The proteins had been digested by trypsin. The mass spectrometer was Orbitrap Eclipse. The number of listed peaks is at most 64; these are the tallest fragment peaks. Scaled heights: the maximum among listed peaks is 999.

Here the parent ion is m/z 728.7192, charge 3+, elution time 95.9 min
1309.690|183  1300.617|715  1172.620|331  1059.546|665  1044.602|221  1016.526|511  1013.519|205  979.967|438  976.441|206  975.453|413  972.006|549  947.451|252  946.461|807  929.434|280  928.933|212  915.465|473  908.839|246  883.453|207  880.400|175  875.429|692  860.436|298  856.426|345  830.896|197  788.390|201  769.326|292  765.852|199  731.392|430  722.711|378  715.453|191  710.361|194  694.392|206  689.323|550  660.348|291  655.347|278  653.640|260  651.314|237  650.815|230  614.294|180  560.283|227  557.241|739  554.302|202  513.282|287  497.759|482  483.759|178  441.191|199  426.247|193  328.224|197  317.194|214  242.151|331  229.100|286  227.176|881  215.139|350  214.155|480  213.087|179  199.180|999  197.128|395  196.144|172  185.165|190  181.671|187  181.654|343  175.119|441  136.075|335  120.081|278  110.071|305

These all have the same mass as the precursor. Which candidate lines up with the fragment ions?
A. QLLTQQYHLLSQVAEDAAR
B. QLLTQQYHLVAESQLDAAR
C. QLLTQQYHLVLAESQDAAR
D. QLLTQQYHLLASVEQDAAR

D. b and y ions matched: 10 for A, 9 for B, 10 for C and 14 for D.

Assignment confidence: 99%
Identified fragments: y9 (946.461), y8 (875.429), y10 (1059.546), y6 (689.323), y17 2+ (972.006), b8-H2O 2+ (497.759), a2 (214.155), y16 2+ (915.465), y1 (175.119), int(LT-H2O) (197.128), prec-H2O 3+ (722.711), int(LT) (215.139), y15-NH3 2+ (856.426), immonium Y (136.075), b2 (242.151), y11 (1172.620), immonium H (110.071), y9-NH3 (929.434), y12 2+ (655.347), y5 (560.283), y3 (317.194), b6-H2O (694.392), b9-H2O 2+ (554.302), y7 (788.390), y12 (1309.690)
Probable co-eluting peptide: LLTPMVNDPDLDEAFSHAAK (3+, m/z 728.69): b2 (227.176), b3 (328.224), y4 (426.247), y5 (513.282), y6 (660.348), y9 (975.453), y12 (1300.617)